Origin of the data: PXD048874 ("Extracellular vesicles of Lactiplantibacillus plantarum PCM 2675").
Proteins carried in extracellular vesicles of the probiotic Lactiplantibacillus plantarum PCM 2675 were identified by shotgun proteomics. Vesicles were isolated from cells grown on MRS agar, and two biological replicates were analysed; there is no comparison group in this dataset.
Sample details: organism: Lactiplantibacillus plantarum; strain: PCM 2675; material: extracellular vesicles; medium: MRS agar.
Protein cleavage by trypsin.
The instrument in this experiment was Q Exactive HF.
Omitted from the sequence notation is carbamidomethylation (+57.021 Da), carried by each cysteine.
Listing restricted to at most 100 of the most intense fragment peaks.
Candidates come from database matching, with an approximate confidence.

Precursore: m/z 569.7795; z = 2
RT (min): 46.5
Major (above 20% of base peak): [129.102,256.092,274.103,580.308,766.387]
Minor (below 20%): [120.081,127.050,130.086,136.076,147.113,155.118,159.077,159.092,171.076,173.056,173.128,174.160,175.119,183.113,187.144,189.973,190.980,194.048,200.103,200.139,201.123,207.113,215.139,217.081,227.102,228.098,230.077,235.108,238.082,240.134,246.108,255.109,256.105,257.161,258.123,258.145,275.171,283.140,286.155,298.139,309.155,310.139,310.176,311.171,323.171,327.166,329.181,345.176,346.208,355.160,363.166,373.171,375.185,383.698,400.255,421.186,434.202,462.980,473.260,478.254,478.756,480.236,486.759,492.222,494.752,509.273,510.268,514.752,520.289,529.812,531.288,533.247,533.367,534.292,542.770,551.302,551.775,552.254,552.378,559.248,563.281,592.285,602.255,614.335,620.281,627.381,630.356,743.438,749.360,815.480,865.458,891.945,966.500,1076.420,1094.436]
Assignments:
- y1+ +K, 147.113
- y2+ +Q, 275.171
- y3+ +A, 346.208
- y4+ +Y, 509.273
- y5+ +A, 580.308
- y6+ +W, 766.387
- y6++, 383.698
- y7+ +V, 865.458
- y8+ +T, 966.500
- b2+ +GD, 173.056
- b3+ +T, 274.103
- b4+ +V, 373.171
- b5+ +W, 559.248
- y1-H2O+, 129.102
- y1-NH3+, 130.086
- y2-H2O+, 257.161
- y2-NH3+, 258.145
- y3-NH3+, 329.181
- y5-NH3+, 563.281
- y6-NH3+, 749.360
- y6-NH3++, 375.185
- b3-H2O+, 256.092
- b4-H2O+, 355.160
- a3+, 246.108
- a4+, 345.176
- int(TV-CO), 173.128
- int(TV-H2O), 183.113
- int(AQ), 200.103
- int(TV), 201.123
- int(AY-CO), 207.113
- int(DT), 217.081
- int(AY), 235.108
- int(WA), 258.123
- int(VW), 286.155
- int(YAQ), 363.166
- int(WAY), 421.186
- int(AYAQ), 434.202
- int(WAYA), 492.222
- imm(Y), 136.076
- imm(W), 159.092
Candidate peptides:
  GDTVWAYAQK	confident
Modifications: none; Precursor error: -0.9 ppm; Intensity explained: 65%; Cleavages seen: 8 of 9; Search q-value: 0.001; Peptide ends: one end was not made by the enzyme; Residues whose order the peaks leave open: G1-D2